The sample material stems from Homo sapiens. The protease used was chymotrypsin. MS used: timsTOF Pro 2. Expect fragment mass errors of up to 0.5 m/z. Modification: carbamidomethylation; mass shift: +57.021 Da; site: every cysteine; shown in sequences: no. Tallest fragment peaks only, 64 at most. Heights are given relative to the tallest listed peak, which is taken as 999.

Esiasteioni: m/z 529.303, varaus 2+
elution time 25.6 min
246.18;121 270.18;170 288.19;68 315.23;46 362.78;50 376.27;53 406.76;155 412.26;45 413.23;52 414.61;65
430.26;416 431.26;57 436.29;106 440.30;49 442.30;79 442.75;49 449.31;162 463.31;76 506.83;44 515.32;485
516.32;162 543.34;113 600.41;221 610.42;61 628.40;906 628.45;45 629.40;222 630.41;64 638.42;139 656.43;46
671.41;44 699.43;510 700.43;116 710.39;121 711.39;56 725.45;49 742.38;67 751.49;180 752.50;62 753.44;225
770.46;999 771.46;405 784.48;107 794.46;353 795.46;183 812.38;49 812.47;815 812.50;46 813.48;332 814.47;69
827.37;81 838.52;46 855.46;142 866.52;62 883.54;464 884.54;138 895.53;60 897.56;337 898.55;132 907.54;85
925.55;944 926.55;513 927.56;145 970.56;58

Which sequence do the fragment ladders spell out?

The neutral mass is 1056.591 Da for the 2+ precursor at m/z 529.303.

The y-ion series, read from the C-terminus, with a start of 19.018 (water plus a proton):
y2 246.18: +227.16 = possibly A + R, or K/Q + V, or L/I + N (order not shown)
y4 430.26: +184.08 = possibly A + L/I, or P + S (order not shown)
y5 543.34: +113.08 = L/I
y6 699.43: +156.09 = R
y7 770.46: +71.03 = A
y8 883.54: +113.08 = L/I
y9 970.56: +87.02 = S
Difference between MH+ and the last y ion: 87.04 = S

For the b series, read from the N-terminus and start from a proton (1.007):
b 288.19: +287.18 = possibly M + R, or T + W (order not shown)
b 515.32: +227.13 = possibly A + R, or K/Q + V, or L/I + N (order not shown)
b 628.40: +113.08 = L/I
b 725.45: +97.05 = P
b 812.47: +87.02 = S
b 925.55: +113.08 = L/I
Spacing between the final b ion and MH+ minus water: 114.04 = N

The assignment is SSLARLPSLN, and calculation gives its mass as 1056.593 Da. The steps do not tell L from I, so the letters chosen there are not shown by the ladders.

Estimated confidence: secure, 99%
Fragment ions:
y2 246.18
b3-H2O 270.18
b3 288.19
b8++ 406.76
y4-H2O 412.26
y4-NH3 413.23
y4 430.26
y4 iso1 431.26
y8++ 442.30
b5 515.32
b5 iso1 516.32
y5 543.34
a6 600.41
b6-H2O 610.42
b6 628.40
y6 699.43
y6 iso1 700.43
b7 725.45
y7-NH3 753.44
y7 770.46
y7 iso1 771.46
a8 784.48
b8-H2O 794.46
b8 812.47
y8-NH3 866.52
y8 883.54
y8 iso1 884.54
b9-H2O 907.54
b9 925.55
b9 iso1 926.55
y9 970.56